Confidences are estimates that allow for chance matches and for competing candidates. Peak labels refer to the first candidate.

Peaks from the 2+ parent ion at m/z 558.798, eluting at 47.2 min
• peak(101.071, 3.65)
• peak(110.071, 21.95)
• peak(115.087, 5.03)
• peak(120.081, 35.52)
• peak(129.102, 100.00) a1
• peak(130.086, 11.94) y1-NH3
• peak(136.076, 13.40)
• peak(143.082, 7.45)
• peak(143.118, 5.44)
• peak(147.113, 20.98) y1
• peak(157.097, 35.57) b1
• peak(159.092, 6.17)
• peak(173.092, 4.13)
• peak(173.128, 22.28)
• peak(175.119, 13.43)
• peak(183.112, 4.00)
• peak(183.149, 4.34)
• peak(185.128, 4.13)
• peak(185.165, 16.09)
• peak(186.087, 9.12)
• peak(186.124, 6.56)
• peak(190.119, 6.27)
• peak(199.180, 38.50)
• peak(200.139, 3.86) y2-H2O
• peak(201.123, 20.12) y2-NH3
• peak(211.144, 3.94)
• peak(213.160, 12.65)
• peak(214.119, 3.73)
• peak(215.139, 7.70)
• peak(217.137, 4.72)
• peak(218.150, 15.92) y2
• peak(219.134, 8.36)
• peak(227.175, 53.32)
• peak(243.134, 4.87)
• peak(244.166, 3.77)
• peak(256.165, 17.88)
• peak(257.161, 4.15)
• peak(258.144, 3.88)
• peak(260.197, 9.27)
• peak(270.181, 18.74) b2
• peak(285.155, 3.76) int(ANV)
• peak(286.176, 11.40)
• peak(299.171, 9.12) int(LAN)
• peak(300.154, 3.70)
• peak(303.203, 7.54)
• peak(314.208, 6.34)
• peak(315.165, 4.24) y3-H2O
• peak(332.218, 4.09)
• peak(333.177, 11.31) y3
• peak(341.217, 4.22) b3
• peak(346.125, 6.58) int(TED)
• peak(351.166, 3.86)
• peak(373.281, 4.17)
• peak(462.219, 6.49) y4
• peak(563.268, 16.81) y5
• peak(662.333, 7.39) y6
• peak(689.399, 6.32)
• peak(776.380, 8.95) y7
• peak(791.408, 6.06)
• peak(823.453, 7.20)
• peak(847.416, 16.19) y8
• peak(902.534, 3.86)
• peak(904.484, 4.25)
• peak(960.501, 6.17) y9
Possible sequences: {"[Carbamyl]-ILANVTEDAK": 0.99}
PTMs: carbamylation on the N-terminus | Chemical formula: C47H81N13O18 | Monoisotopic mass: 1115.5823 Da | Matched intensity: 43% | Species: Homo sapiens | Order not shown by the fragments: none

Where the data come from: Sample: Homo sapiens. Sample conditions: clinical group: histologically normal; time: adult; material: CD4+ T cells; extract: basic reversed-phase peptide fractionation; method: basic reversed-phase fractionation, LTQ Orbitrap Velos; fraction: 03. Proteins were cut into peptides with trypsin. Fragmentation used: HCD.